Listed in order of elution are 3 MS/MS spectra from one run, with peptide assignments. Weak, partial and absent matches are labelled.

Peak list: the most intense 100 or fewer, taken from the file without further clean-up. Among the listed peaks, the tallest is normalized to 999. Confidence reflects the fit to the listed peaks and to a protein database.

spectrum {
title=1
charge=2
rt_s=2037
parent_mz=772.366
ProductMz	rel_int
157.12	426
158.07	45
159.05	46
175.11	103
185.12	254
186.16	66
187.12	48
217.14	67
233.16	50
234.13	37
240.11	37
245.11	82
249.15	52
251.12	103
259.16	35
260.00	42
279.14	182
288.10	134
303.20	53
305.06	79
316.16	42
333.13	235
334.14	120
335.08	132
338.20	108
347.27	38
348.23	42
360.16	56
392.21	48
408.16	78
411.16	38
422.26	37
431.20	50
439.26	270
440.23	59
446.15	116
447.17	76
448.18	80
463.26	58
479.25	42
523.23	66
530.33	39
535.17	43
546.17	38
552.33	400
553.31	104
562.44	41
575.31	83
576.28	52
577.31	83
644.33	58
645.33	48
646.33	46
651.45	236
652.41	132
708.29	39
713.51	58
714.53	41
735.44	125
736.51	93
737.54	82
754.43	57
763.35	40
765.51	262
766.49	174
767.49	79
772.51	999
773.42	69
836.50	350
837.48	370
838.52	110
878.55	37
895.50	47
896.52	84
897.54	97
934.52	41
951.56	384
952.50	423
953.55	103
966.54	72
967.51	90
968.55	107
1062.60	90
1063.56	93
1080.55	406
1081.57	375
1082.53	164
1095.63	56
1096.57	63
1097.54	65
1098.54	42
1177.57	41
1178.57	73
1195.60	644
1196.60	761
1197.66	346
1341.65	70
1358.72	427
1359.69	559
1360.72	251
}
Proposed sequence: ALYDEDAN(+0.98)VLTYR
Match confidence: 60%
Fragment ions: 157.12 (a2 or y1-H2O), 175.11 (y1), 185.12 (b2), 338.20 (y2), 348.23 (b3), 422.26 (y3-NH3), 439.26 (y3), 440.23 (y3 isotope), 463.26 (b4), 552.33 (y4), 553.31 (y4 isotope), 575.31 (b5-NH3), 651.45 (y5), 652.41 (y5 isotope), 766.49 (y6), 767.49 (y6 isotope), 837.48 (y7), 838.52 (y7 isotope), 934.52 (y8-H2O), 952.50 (y8), 953.55 (y8 isotope), 1063.56 (y9-H2O), 1081.57 (y9), 1082.53 (y9 isotope), 1196.60 (y10), 1197.66 (y10 isotope), 1359.69 (y11), 1360.72 (y11 isotope)

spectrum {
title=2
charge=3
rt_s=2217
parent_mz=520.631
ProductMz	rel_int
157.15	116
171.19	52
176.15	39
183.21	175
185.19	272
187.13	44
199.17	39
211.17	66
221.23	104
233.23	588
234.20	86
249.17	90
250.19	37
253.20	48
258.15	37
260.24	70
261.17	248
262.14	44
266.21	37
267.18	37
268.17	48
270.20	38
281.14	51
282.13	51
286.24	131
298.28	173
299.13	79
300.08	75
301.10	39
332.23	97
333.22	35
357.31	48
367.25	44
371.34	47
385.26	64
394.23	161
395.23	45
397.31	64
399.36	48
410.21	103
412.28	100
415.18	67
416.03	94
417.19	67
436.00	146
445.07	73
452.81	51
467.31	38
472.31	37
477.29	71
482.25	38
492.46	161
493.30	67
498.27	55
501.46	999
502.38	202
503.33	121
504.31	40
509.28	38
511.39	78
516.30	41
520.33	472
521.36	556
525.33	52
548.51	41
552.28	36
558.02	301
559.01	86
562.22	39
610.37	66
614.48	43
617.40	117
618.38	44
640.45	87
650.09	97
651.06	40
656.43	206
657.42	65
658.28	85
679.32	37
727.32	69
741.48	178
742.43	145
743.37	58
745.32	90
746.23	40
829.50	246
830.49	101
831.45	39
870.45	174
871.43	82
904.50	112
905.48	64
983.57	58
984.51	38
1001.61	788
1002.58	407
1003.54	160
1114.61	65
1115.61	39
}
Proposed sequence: FLALLPYTDQHKI isolated at M+1
Match confidence: 90%
Theoretical neutral mass: 1557.8555 Da
Fragment ions: 233.23 (a2), 260.24 (y2), 261.17 (b2), 332.23 (b3), 371.34 (y6++), 397.31 (y3), 410.21 (y10+++ or b7++), 452.81 (y7++), 492.46 (y8-H2O++), 501.46 (y8++), 525.33 (y4), 558.02 (y9++), 614.48 (y10++), 640.45 (y5), 650.09 (y11++), 741.48 (y6), 904.50 (y7), 905.48 (y7 isotope), 1001.61 (y8), 1002.58 (y8 isotope), 1114.61 (y9), 1115.61 (y9 isotope)

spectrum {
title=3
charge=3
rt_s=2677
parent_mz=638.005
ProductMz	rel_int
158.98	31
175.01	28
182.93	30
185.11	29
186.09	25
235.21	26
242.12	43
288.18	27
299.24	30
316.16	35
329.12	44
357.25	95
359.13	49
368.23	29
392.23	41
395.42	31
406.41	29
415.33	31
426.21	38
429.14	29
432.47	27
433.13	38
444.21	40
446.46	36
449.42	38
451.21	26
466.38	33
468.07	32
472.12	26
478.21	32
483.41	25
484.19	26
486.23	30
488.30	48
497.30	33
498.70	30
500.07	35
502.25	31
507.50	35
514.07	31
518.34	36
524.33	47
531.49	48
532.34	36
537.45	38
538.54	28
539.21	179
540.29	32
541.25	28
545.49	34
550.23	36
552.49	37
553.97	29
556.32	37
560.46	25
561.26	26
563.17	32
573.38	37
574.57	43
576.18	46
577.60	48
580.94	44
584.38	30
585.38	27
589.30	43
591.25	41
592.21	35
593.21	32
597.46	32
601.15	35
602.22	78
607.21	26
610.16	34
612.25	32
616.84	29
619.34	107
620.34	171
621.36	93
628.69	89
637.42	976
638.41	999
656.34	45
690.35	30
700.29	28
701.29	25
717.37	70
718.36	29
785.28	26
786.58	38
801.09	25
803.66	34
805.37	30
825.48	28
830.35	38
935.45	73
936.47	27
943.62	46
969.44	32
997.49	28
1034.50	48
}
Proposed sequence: VSGDSPIIEALIQAAQN(+0.98)GK
Match confidence: 90%
Next best: VSGDSPIIEALIQAAQ(+0.98)NGK, 5%
Theoretical neutral mass: 1910.9949 Da
Fragment ions (best match): 359.13 (b4), 518.34 (y5), 589.30 (y6), 628.69 (y12++), 656.34 (b7), 700.29 (y7-NH3), 717.37 (y7), 718.36 (y7 isotope), 943.62 (y9), 969.44 (b10)

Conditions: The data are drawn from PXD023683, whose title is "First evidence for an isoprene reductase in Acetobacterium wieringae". Protease used: trypsin. Fragmentation by HCD; spectra measured on Orbitrap Fusion Lumos. Fragment m/z values are accurate only to about 0.5.